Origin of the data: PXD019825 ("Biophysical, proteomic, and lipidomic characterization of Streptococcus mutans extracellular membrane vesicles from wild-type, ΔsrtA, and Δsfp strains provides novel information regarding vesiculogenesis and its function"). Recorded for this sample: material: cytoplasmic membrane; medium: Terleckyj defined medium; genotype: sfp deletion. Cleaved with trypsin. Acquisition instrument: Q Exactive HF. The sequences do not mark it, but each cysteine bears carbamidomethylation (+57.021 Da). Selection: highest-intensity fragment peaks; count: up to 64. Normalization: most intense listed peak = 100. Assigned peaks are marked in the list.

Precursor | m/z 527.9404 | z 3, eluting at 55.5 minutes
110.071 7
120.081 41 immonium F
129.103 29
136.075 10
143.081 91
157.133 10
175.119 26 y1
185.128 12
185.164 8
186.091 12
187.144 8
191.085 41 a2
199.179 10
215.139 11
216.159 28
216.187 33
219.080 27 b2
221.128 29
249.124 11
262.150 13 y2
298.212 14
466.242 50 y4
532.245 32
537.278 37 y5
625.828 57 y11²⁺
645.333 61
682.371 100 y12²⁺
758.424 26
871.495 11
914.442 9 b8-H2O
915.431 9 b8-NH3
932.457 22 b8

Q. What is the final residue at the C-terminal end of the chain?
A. R = arginine.

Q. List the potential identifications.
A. {"SMIVREESLAGFSR": 0.99}
Looks chimeric with: LALIIGNEGR, 2+, precursor 528.31. Ions: b2 185.128, b3 298.212, y5 532.245, y6 645.333, y8 871.495